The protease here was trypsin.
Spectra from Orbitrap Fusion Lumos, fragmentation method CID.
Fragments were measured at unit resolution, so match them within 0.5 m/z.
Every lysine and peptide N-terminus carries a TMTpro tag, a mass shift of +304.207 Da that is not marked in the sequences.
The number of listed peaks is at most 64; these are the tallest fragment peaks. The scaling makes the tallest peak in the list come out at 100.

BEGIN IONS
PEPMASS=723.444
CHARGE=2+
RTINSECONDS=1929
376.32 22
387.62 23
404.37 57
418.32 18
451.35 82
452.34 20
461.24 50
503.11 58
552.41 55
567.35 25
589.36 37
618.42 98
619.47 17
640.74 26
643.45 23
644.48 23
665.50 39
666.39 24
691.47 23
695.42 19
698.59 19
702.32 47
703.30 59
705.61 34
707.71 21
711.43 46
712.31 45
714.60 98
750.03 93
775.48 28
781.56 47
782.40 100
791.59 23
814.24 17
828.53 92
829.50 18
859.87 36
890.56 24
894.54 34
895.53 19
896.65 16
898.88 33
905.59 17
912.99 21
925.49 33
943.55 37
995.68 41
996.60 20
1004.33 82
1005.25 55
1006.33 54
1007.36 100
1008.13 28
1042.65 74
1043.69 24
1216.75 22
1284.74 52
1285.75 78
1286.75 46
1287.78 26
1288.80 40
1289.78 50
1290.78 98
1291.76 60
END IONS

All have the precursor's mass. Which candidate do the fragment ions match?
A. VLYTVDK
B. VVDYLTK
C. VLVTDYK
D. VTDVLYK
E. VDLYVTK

Choice B, VVDYLTK.

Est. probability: 99%
What each peak is: [(376.32, "a1"), (404.37, "b1"), (451.35, "y1"), (452.34, "y1 M+1"), (552.41, "y2"), (618.42, "b3"), (619.47, "b3 M+1"), (665.50, "y3"), (714.60, "p-H2O++"), (781.56, "b4"), (828.53, "y4"), (829.50, "y4 M+1"), (894.54, "b5"), (895.53, "b5 M+1"), (943.55, "y5"), (995.68, "b6"), (996.60, "b6 M+1"), (1042.65, "y6"), (1043.69, "y6 M+1")]